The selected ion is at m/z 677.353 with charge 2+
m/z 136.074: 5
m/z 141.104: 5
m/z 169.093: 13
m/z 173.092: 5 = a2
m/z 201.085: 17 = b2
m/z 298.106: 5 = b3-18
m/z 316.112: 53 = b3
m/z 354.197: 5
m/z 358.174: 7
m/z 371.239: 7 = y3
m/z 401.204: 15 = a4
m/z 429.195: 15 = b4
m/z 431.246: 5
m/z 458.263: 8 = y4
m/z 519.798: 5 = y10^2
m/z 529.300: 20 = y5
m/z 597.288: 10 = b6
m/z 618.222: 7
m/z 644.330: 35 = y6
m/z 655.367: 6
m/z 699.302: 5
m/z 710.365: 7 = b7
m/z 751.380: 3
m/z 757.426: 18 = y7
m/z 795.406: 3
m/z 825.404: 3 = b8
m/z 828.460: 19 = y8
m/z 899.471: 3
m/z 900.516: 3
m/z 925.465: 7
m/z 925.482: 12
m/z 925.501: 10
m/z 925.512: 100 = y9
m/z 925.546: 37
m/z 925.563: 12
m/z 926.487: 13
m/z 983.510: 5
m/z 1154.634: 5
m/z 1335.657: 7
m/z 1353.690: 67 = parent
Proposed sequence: AEDLPAIDASPVR (99%)
Modified residues: none
Calculated mass: 1352.6936 Da
Matched intensity: 70%
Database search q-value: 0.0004
Measured neutral mass: 1352.691 Da
Order not fixed by the main ion series: A1-E2, P11-R13

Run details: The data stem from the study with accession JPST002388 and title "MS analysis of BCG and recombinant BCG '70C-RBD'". Experimental condition: organism: Mycobacterium bovis BCG; medium: Sauton medium; extract: SDS-PAGE gel band, in-gel trypsin digest. Digestion protease: trypsin. For these measurements the instrument was TripleTOF 5600.